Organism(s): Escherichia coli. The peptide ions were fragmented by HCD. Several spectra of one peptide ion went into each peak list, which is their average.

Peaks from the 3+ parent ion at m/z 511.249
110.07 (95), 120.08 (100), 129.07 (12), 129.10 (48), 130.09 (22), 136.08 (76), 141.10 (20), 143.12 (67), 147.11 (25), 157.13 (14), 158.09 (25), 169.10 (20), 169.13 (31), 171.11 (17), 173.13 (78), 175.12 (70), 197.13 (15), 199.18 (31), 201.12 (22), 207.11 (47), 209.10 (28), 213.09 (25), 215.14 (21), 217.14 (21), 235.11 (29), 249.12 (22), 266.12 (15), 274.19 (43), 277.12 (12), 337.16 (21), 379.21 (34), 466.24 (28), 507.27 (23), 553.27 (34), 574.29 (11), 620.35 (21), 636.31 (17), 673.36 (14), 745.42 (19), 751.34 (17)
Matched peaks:
175.12  y_1
466.24  y_4
553.27  y_5
171.11  b_2
379.21  b_4
507.27  b_5
620.35  b_6
158.09  y_1-NH3
636.31  y_6-CH4SO
751.34  y_7-CH4SO
143.12  a_2
337.16  internal AHQ
110.07  imm. H
120.08  imm. F
Ranked matches:
1. GIAHQLPDM(ox)SSGFR - 0.99
Mods: oxidation on M9
Formula: C65H102N20O21S
Intensity explained: 44%
Cleavages seen: 7 of 13
Source protein: Cytochrome c-type protein TorC (torC, P33226)
Protein positions: 176-189
Residues whose order the peaks leave open: G1-I2, A3-H4, P7-M9, S11-F13